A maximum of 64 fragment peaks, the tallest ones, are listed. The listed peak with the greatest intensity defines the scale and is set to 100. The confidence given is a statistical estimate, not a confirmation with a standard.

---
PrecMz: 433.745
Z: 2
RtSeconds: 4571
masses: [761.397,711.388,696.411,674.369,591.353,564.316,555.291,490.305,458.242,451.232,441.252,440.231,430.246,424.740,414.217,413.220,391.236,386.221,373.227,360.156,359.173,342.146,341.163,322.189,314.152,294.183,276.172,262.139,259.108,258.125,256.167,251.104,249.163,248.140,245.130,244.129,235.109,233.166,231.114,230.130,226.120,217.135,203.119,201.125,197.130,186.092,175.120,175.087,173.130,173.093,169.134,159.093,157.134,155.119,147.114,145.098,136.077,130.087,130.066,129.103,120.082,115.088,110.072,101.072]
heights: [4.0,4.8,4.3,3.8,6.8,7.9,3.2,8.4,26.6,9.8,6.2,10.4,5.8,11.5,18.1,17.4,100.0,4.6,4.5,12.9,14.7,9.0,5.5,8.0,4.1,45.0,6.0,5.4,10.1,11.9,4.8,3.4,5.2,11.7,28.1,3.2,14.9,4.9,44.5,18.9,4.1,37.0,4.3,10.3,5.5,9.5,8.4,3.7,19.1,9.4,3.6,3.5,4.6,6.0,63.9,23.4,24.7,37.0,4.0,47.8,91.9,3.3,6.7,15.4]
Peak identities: {"147.11": "y1", "294.18": "y2", "391.24": "y3", "490.31": "y4", "591.35": "y5", "129.10": "y1-H2O", "130.09": "y1-NH3", "276.17": "y2-H2O", "373.23": "y3-H2O", "258.13": "b2-H2O", "259.11": "b2-NH3", "359.17": "b3-H2O", "360.16": "b3-NH3", "458.24": "b4-H2O", "555.29": "b5-H2O", "101.07": "a1", "248.14": "a2", "424.74": "p-H2O 2+", "169.13": "int. VP-CO", "173.13": "int. TV-CO", "197.13": "int. VP", "201.13": "int. TV", "217.14": "int. PF-CO", "245.13": "int. PF", "120.08": "immonium F"}
Matches:
1. QFTVPFK (0.99)
Elemental formula: C43H63N9O10
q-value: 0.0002
Protein: Mitochondrial 37S ribosomal protein MRP51 (CAALFM_C204790CA, A0A1D8PH91)
Protein positions: 298-304
Stretches of unproven order: Q1-F2

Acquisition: Organism of origin: Candida albicans. Protein cleavage by trypsin. Instrument: LTQ Orbitrap Elite (fragmentation by HCD).